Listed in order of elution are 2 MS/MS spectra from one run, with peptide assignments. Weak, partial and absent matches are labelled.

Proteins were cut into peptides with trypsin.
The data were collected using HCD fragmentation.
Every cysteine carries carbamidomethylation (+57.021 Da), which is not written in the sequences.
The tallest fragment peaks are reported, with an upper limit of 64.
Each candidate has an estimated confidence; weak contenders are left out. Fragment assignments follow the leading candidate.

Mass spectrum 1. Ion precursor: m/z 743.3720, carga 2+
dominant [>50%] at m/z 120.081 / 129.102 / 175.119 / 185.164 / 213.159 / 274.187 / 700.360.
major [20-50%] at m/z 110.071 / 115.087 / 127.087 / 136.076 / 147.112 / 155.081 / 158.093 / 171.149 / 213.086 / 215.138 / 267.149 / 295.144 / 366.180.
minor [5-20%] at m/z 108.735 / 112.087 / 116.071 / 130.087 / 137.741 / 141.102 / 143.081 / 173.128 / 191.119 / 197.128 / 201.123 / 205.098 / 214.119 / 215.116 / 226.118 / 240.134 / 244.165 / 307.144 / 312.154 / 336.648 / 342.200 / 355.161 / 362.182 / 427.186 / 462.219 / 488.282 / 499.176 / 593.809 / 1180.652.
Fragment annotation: nothing assigned
Sequence: unknown

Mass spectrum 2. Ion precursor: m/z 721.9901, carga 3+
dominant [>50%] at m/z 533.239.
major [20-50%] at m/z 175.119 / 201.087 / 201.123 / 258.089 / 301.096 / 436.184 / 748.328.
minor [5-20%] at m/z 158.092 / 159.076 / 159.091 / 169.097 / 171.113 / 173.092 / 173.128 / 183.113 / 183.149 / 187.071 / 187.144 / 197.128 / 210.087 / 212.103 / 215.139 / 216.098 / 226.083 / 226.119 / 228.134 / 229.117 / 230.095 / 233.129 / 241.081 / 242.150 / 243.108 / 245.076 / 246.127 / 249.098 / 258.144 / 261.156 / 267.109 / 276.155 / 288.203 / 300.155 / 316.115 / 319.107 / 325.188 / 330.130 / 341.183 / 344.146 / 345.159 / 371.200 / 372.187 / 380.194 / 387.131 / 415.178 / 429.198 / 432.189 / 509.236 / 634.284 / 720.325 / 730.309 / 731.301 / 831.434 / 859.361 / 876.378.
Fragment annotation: [(276.155, "y2"), (436.184, "y3"), (533.239, "y4"), (634.284, "y5"), (748.328, "y6"), (876.378, "y7"), (159.076, "b2"), (319.107, "b3"), (432.189, "b4"), (258.144, "y2-H2O"), (730.309, "y6-H2O"), (731.301, "y6-NH3"), (859.361, "y7-NH3"), (301.096, "b3-H2O"), (300.155, "int LAD"), (316.115, "int ADE"), (330.130, "int AEE"), (344.146, "int DEV"), (345.159, "int CLA"), (387.131, "int PCE"), (415.178, "int ADEV"), (429.198, "int LADE")]
Sequence: ASCLADEVAEEIQNTPCEK (very strong, 99%)